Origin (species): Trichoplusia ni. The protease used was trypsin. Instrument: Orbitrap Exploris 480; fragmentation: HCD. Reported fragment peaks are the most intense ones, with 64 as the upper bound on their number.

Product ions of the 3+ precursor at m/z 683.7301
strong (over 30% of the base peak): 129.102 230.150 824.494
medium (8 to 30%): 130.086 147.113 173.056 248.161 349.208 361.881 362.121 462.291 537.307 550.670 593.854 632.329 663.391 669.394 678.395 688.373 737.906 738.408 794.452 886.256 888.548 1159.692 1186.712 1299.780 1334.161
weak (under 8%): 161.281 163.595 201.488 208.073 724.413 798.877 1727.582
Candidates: {"[Carbamyl]-ETKPVEREIHLVIITTK": 0.85}
PTMs: carbamylation on the N-terminus; Bond coverage: 9 of 16; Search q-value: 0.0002; Species: Trichoplusia ni; Neutral mass: 2048.168 Da
Peak assignments:
- 129.102: y1-H2O
- 130.086: y1-NH3
- 147.113: y1
- 173.056: b1
- 230.150: y2-H2O
- 248.161: y2
- 349.208: y3
- 462.291: y4
- 688.373: b11^2
- 737.906: b12^2
- 738.408: b12^2 isotope
- 794.452: b13^2
- 824.494: y14^2
- 888.548: y15^2